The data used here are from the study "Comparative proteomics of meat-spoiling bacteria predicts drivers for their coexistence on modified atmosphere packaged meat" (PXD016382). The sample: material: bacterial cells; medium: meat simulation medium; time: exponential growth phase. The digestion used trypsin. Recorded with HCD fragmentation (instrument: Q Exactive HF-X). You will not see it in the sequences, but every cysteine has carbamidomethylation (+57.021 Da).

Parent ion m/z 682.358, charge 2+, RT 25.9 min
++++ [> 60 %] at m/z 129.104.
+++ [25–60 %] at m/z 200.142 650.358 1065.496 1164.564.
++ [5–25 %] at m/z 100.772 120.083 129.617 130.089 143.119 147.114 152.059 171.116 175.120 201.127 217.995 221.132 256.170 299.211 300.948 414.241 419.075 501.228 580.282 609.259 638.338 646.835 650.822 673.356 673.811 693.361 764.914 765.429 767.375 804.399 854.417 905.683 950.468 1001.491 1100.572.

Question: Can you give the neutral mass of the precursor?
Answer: Neutral mass: 1362.701 Da; formula: (m/z − 1.00728) × 2.

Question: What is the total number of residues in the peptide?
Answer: A total of 12 residues.

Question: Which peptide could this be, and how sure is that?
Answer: AKVDEQLSAM[Oxidation]QK
Probability correct: 99%

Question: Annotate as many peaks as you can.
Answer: y1-H2O (129.104) | y1-NH3 (130.089) | y1 (147.114) | b2 (200.142) | b3 (299.211) | b4 (414.241) | y5 (580.282) | y11^2 (646.835) | parent-CH4SO^2 (650.358) | parent-H2O^2 (673.356) | y6 (693.361) | y7-NH3 (804.399) | y8 (950.468) | y9 (1065.496) | y10-CH4SO (1100.572) | y10 (1164.564)

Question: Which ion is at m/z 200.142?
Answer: The ion b2 gives the peak at m/z 200.142; it corresponds to the first 2 residues (AK), charge 1+.

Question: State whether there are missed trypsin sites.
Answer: 1, located after K2.

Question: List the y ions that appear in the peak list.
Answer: y1, y5, y6, y8, y9, y10 and y11.

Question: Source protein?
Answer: Transporter substrate-binding domain-containing protein (MX635_01400, A0AAW8R6K0, Carnobacterium divergens), residues 247 to 258; the same sequence is also encoded elsewhere (other genes: 1).